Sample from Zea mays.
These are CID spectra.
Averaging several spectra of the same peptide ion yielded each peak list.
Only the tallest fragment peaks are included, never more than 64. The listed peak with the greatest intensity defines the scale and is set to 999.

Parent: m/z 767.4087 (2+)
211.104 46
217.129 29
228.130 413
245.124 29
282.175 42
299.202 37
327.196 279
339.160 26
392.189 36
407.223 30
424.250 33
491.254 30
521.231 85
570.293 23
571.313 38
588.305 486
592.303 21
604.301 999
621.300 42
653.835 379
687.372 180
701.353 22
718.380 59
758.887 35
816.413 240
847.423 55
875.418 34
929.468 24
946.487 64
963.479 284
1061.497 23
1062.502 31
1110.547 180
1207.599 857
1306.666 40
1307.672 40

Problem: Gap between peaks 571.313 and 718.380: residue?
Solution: Subtraction gives 147.067, which matches the residue mass of phenylalanine (F) (147.068).

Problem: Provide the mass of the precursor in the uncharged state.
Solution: The value is 1532.803 Da, the product of (m/z − 1.00728) and 2.

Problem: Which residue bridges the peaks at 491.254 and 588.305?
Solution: The interval measures 97.051 and matches proline (P), residue mass 97.053.

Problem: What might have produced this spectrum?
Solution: LNVPFFEVPTGWK - near certain

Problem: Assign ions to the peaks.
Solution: b2-NH3 at 211.104 | int(PF-CO) at 217.129 | b2 at 228.130 | int(PF) at 245.124 | a3 at 299.202 | b3 at 327.196 | int(PFF) at 392.189 | b4-NH3 at 407.223 | b4 at 424.250 | y4 at 491.254 | int(PFFE) at 521.231 | y5-H2O at 570.293 | b5 at 571.313 | y5 at 588.305 | y10 2+ at 604.301 | y11 2+ at 653.835 | y6 at 687.372 | b6-NH3 at 701.353 | b6 at 718.380 | prec-NH3 2+ at 758.887 | y7 at 816.413 | b7 at 847.423 | b8-NH3 at 929.468 | b8 at 946.487 | y8 at 963.479 | y9 at 1110.547 | y10 at 1207.599 | y11 at 1306.666 | y11 iso1 at 1307.672

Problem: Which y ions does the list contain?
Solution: y4, y5, y6, y7, y8, y9, y10 and y11.

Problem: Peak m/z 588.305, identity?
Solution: The ion at m/z 588.305 is y5, corresponding to the last 5 residues (PTGWK), charge 1+.

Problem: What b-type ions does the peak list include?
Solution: b2, b3, b4, b5, b6, b7 and b8.

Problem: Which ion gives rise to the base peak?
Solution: m/z 604.301 represents y10 2+, namely the last 10 residues (PFFEVPTGWK), charge 2+.